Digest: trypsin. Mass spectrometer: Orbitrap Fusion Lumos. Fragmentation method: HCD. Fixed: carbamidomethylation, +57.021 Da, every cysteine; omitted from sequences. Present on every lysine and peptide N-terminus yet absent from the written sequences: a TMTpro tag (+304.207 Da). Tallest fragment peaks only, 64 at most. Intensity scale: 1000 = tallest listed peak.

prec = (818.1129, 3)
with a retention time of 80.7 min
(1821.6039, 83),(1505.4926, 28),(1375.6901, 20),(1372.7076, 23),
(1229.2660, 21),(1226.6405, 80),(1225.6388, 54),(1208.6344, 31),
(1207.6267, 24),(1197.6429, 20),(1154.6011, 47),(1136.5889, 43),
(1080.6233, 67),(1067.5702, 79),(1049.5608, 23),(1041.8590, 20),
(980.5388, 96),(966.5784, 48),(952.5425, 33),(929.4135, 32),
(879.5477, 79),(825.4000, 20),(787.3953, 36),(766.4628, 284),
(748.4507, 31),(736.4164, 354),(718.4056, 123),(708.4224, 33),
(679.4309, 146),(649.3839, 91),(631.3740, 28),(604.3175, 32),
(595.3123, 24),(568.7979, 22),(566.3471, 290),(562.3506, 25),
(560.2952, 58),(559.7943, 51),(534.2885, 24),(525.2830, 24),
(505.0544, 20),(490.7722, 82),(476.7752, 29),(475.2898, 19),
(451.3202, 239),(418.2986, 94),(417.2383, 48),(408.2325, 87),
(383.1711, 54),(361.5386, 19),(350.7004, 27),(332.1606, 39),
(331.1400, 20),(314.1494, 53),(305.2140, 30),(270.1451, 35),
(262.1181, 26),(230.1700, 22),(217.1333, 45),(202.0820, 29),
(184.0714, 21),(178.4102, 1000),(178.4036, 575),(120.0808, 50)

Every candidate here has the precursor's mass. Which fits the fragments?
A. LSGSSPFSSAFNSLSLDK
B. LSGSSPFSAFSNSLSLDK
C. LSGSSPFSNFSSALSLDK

Choice A (LSGSSPFSSAFNSLSLDK).

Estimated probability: 99%
Peak identities: b(5) = 736.42, y(2) = 566.35, y(4) = 766.46, y(1) = 451.32, y(3) = 679.43, b(5)-H2O = 718.41, b(7) = 980.54, b(1) = 418.30, b(4) = 649.38, b(10) iso1 = 1226.64, y(5) = 879.55, b(8) = 1067.57, y(7) = 1080.62, b(10) = 1225.64, internal SPF-H2O = 314.15, Imm-F = 120.08, y(6) = 966.58, b(9) = 1154.60, b(9)-H2O = 1136.59, internal SPF = 332.16, a(7) = 952.54, a(5) = 708.42, b(10)-H2O iso1 = 1208.63, y(4)-H2O = 748.45, whole tag = 305.21, internal NS = 202.08, b(4)-H2O = 631.37, internal FN = 262.12, b(3) = 562.35, b(10)-H2O = 1207.63, b(11) = 1372.71, b(8)-H2O = 1049.56, internal NS-H2O = 184.07, a(10) = 1197.64